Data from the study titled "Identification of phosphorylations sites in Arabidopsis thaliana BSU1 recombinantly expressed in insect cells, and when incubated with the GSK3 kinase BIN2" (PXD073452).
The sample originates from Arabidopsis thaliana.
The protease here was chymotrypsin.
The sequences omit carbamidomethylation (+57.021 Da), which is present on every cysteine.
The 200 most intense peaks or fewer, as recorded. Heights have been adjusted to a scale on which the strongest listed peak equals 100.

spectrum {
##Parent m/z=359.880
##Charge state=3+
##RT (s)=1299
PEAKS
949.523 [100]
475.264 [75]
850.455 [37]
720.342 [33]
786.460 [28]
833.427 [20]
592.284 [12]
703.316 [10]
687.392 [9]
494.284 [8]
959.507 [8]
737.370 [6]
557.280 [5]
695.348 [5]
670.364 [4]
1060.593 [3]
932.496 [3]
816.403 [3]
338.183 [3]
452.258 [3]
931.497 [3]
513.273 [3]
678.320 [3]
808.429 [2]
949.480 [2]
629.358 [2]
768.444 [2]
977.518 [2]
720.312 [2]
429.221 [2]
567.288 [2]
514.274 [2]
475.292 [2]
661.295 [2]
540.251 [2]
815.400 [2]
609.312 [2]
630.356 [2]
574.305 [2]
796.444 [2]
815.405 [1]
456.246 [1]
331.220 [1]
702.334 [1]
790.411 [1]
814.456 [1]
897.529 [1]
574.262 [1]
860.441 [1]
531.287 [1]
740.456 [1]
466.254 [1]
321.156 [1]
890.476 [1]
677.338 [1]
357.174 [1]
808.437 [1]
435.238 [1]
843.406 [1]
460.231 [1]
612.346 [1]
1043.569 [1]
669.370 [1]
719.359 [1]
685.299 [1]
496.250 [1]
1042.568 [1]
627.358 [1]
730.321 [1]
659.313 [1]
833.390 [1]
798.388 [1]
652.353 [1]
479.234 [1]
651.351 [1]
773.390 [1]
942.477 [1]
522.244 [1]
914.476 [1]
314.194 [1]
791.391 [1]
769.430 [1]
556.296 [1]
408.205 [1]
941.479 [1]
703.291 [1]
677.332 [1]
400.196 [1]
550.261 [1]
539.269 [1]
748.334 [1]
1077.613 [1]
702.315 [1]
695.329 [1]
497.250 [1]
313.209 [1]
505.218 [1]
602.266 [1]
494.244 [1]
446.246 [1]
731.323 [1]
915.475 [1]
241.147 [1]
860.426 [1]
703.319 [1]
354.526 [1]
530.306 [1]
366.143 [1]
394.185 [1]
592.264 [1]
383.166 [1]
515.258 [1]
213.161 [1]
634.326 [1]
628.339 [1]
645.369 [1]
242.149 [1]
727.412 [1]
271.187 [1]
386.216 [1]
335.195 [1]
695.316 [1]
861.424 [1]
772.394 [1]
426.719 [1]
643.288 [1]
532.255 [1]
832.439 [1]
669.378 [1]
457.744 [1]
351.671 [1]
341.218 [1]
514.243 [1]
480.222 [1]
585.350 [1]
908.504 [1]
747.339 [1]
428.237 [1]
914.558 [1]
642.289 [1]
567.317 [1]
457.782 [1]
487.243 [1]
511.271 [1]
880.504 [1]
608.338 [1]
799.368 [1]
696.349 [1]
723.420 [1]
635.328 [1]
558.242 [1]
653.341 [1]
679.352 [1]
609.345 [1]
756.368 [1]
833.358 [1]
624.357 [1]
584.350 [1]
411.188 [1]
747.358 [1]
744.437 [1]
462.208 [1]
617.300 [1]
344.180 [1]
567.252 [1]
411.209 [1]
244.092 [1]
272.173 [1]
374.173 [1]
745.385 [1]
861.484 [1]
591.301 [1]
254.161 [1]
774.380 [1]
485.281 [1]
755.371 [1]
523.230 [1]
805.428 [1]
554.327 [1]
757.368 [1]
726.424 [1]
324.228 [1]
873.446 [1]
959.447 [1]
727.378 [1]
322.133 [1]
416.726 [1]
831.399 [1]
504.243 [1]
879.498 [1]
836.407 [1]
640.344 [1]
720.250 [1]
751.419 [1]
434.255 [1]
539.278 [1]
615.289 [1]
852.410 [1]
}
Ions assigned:
338.183  y2 +RY
494.284  y3 +R
609.312  y4 +D
737.370  y5 +Q
850.455  y6 +L
949.523  y7 +V
475.264  y7^2
321.156  y2-NH3
591.301  y4-H2O
592.284  y4-NH3
719.359  y5-H2O
720.342  y5-NH3
832.439  y6-H2O
833.427  y6-NH3
416.726  y6-H2O^2
932.496  y7-NH3
324.228  b3-NH3
567.317  b5-NH3
723.420  b6-NH3
1077.613  prec
213.161  int(VL)
242.149  int(LQ)
244.092  int(QD)
313.209  int(RR)
341.218  int(VLQ)
400.196  int(QDR)
428.237  int(DRR)
456.246  int(VLQD)
556.296  int(QDRR)
Shortlist:
* KVLQDRRY, 99%
Elemental formula: C47H80N16O13; Intensity explained: 61%; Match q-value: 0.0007